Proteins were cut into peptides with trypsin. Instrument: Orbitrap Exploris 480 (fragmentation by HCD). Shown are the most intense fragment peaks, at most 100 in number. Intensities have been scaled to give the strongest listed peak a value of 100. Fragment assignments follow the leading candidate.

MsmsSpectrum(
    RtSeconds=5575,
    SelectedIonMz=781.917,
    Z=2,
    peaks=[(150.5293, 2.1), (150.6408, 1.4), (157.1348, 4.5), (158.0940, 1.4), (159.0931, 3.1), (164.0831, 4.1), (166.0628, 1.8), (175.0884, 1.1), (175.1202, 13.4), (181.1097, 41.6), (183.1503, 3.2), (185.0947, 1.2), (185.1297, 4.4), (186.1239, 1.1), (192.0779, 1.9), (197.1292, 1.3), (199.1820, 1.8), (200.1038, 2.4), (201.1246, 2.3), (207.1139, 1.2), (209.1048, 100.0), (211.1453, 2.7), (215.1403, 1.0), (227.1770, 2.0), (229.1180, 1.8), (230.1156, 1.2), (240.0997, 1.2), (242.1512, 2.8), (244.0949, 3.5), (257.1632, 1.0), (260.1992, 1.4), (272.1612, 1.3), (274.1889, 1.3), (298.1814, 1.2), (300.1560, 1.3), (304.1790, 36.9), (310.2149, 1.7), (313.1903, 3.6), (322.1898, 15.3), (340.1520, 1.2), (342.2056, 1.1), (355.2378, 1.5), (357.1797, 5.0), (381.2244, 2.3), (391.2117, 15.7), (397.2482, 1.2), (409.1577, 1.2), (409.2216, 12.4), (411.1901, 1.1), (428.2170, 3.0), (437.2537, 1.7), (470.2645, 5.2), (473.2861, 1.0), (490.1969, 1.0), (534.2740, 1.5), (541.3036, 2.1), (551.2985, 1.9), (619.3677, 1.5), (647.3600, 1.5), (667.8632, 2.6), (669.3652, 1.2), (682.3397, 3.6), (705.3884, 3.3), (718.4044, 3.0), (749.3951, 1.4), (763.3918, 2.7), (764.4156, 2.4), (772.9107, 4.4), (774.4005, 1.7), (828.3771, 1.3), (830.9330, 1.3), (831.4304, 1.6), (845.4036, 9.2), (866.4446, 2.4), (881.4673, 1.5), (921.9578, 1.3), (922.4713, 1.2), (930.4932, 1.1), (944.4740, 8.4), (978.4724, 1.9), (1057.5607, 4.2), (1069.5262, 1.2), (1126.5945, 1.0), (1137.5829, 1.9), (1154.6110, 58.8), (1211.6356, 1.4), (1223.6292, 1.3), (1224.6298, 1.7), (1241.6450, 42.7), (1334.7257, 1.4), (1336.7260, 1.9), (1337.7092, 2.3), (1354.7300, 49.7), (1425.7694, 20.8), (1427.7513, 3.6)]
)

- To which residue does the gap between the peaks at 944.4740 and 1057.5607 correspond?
  Between the peaks lies a gap of 113.0867, matching leucine or isoleucine (L/I), for which the residue mass is 113.0841.

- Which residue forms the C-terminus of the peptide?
  Arginine, written R.

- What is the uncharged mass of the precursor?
  Evaluating 2 × (m/z − 1.00728) gives 1561.819 Da.

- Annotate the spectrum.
  y1	175.1202
y2	274.1889
y3	437.2537
y4	551.2985
y5	682.3397
y6	845.4036
y7	944.4740
y8	1057.5607
y9	1154.6110
y10	1241.6450
y11	1354.7300
y12	1425.7694
b2	209.1048
b3	322.1898
b4	409.2216
y1-NH3	158.0940
y2-NH3	257.1632
y4-NH3	534.2740
y6-NH3	828.3771
y9-NH3	1137.5829
y10-H2O	1223.6292
y11-H2O	1336.7260
y11-NH3	1337.7092
b3-H2O	304.1790
b4-H2O	391.2117
a2	181.1097
a4	381.2244
parent-H2O++	772.9107
int. AL-CO	157.1348
int. PI-CO	183.1503
int. SP	185.0947
int. AL	185.1297
int. LS	201.1246
int. PI	211.1453
int. ALS	272.1612
int. PIV	310.2149
int. SPIV	397.2482
int. YMN	409.1577
y10-H2O 13C	1224.6298

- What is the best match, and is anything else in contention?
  {"HALSPIVYMNYVR": 0.99}